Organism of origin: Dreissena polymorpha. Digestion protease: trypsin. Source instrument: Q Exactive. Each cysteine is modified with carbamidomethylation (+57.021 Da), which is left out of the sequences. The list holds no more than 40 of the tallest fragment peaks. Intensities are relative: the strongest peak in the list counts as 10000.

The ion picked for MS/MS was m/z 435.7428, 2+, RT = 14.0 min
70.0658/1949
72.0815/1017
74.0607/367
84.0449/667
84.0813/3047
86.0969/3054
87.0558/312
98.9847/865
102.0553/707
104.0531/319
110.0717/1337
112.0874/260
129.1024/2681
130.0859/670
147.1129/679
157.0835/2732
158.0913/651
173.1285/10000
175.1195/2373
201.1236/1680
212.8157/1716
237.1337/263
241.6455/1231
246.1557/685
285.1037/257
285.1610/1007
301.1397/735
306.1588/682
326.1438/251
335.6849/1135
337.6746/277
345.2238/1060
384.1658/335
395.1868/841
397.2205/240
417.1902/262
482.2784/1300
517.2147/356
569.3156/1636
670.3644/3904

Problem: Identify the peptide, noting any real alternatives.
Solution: SITSHVAR (confidence 99%)

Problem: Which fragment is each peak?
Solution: 175.12: y1 | 246.16: y2 | 345.22: y3 | 482.28: y4 | 241.65: y4²⁺ | 569.32: y5 | 285.16: y5²⁺ | 670.36: y6 | 335.68: y6²⁺ | 201.12: b2 | 158.09: y1-NH3 | 173.13: a2 | 237.13: int. HV | 326.14: int. TSH | 72.08: imm. V | 74.06: imm. T | 86.10: imm. L/I | 110.07: imm. H | 112.09: imm. R-NH3